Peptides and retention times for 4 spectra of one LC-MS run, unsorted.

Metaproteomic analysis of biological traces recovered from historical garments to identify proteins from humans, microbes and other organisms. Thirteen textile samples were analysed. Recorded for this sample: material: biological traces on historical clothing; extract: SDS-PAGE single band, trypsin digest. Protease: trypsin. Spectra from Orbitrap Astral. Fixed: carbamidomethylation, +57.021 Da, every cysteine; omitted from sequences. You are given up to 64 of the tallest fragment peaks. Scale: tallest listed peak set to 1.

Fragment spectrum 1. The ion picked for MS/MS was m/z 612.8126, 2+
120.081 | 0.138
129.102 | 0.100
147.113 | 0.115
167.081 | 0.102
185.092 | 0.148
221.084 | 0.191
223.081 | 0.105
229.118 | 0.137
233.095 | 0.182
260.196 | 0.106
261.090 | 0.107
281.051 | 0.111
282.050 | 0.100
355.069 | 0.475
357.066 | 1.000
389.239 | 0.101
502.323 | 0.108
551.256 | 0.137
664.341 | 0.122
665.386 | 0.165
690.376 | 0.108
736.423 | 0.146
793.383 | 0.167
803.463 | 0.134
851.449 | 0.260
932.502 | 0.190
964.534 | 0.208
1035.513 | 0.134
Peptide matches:
  EMLDAYIELK (prob. 0.99)
Fragment annotation: 129.102: y1-H2O, 147.113: y1, 233.095: a2, 260.196: y2, 261.090: b2, 389.239: y3, 502.323: y4, 665.386: y5, 736.423: y6, 851.449: y7, 964.534: y8
RT: 28.1 min

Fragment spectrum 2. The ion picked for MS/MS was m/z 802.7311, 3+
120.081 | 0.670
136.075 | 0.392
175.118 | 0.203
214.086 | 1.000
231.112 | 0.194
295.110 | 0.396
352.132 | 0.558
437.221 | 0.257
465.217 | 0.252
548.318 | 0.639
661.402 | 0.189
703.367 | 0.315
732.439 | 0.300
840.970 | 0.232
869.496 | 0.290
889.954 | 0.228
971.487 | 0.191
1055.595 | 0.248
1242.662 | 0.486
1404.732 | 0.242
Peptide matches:
  FM[+15.9949]GLYTSSVYGESVHAIPYIR (prob. 0.99)
Fragment annotation: 120.081: immonium F, 136.075: immonium Y, 175.118: y1, 231.112: b2-CH4SO, 295.110: b2, 352.132: b3, 437.221: a4, 465.217: b4, 548.318: y4, 661.402: y5, 732.439: y6, 869.496: y7, 889.954: y16(2+), 971.487: y17(2+), 1055.595: y9, 1404.732: y12
RT: 29.0 min

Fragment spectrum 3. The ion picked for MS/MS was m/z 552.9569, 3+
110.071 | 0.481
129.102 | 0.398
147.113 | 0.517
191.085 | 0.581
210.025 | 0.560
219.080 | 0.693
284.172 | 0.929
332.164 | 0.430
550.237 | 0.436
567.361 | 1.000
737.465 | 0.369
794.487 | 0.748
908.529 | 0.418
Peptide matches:
  M[+15.9949]AIAM[+15.9949]AQNGGIGILHK (prob. 0.99)
Fragment annotation: 110.071: immonium H, 129.102: y1-H2O, 147.113: y1, 191.085: a2, 219.080: b2, 284.172: y2, 332.164: b3, 550.237: b5, 567.361: y5, 737.465: y7, 794.487: y8, 908.529: y9
RT: 20.4 min

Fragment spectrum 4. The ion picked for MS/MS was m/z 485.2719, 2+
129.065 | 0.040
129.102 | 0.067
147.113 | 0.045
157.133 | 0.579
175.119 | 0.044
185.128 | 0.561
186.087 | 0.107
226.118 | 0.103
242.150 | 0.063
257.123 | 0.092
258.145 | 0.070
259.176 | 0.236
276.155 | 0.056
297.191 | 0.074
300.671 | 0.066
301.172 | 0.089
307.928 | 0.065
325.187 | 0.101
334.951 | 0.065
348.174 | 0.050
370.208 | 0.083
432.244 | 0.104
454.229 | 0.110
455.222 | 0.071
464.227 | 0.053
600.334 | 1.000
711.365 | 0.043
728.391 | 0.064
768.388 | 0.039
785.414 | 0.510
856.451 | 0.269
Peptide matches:
  LAGQPAGVEK (prob. 0.99)
Fragment annotation: 129.065: int. AG, 129.102: y1-H2O, 147.113: y1, 157.133: a2, 185.128: b2, 186.087: int. GQ, 226.118: int. QP, 242.150: b3, 257.123: int. AGQ, 258.145: y2-H2O, 276.155: y2, 300.671: y6(2+), 325.187: int. PAGV, 370.208: b4, 432.244: y4, 454.229: int. PAGVE, 600.334: y6, 711.365: y7-NH3, 728.391: y7, 768.388: y8-NH3, 785.414: y8, 856.451: y9
RT: 11.9 min